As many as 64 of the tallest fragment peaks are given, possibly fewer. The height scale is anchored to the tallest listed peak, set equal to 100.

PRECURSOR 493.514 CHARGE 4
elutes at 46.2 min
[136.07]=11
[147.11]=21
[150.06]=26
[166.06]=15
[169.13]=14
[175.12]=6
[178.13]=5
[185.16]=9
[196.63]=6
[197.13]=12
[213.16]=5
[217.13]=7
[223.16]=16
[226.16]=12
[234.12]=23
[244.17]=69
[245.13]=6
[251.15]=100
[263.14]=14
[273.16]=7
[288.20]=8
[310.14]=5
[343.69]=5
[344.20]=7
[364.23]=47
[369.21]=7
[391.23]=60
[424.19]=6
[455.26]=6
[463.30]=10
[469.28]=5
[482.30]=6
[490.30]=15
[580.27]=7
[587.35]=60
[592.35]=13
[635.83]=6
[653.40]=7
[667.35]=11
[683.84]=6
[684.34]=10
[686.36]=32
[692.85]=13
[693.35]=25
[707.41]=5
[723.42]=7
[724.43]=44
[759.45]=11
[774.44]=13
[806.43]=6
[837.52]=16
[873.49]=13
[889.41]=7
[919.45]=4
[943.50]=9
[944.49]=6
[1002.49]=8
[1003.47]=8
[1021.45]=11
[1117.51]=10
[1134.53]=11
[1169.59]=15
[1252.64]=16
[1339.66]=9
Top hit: LHIVEVDHPETNPVFPK
Posterior probability: 0.99
Alternative assignments: -
Modifications: none
Calculated mass: 1970.0262 Da
From protein: Clathrin heavy chain (SMACR_05963, A0A8S8ZQY1)
Position in protein: 233-249
Order not shown by the fragments: L1-H2, V6-H8, P9-E10
Peak assignments:
147.11 → y1
244.17 → y2
391.23 → y3
490.30 → y4
587.35 → y5
251.15 → b2
364.23 → b3
463.30 → b4
592.35 → b5
943.50 → b8
1169.59 → b10
635.83 → b11++
692.85 → b12++
226.16 → y2-H2O
1252.64 → b11-H2O
683.84 → b12-H2O++
223.16 → a2
169.13 → internal PV-CO
185.16 → internal IV-CO
197.13 → internal PV
213.16 → internal IV
217.13 → internal FP-CO
245.13 → internal FP
344.20 → internal PVF

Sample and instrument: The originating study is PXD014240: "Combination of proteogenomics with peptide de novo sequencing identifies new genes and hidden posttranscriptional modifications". The sample analysed here came from Sordaria macrospora. Sample conditions: strain: R19027 (wild type); genotype: wild type; genome: PRJNA391581; material: mycelium; time: 7 days; medium: BMM liquid medium; method: trypsin digestion, pH 8. Cleavage enzyme: trypsin.